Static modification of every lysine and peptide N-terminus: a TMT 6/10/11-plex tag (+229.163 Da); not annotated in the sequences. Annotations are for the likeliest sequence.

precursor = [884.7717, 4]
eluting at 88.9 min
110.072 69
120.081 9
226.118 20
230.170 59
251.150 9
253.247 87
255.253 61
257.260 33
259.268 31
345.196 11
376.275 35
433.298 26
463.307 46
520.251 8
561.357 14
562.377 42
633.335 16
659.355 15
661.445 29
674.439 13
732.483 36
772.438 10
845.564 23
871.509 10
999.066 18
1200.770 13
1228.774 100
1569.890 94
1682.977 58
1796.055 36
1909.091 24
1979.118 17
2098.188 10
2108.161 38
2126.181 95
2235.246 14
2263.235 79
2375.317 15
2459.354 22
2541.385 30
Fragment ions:
H immonium: 110.072
tag ion: 230.170
HL internal: 251.150
b1: 345.196
y1: 376.275
y2: 463.307
y3: 562.377
b4: 659.355
y4: 661.445
y5: 732.483
b5: 772.438
y6: 845.564
b6: 871.509
b14²⁺: 999.066
a7: 1200.770
b7: 1228.774
b10: 1569.890
b11: 1682.977
b12: 1796.055
b14-H2O: 1979.118
a15: 2098.188
b15-H2O: 2108.161
b15: 2126.181
a16: 2235.246
b16: 2263.235
b18-H2O: 2459.354
ID: DLSNLVKPEDIINSEHLTTLLAVVSK (99%)
Precursor error: +2.7 ppm | Intensity explained: 72% | Order not shown by the fragments: L2-N4, P8-D10, N13-S14, L17-L20

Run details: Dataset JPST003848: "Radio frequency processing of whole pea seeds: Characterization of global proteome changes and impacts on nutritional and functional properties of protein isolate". The sample is from Lathyrus oleraceus subsp. oleraceus. The digestion used trypsin. Mass spectrometer used: Q Exactive.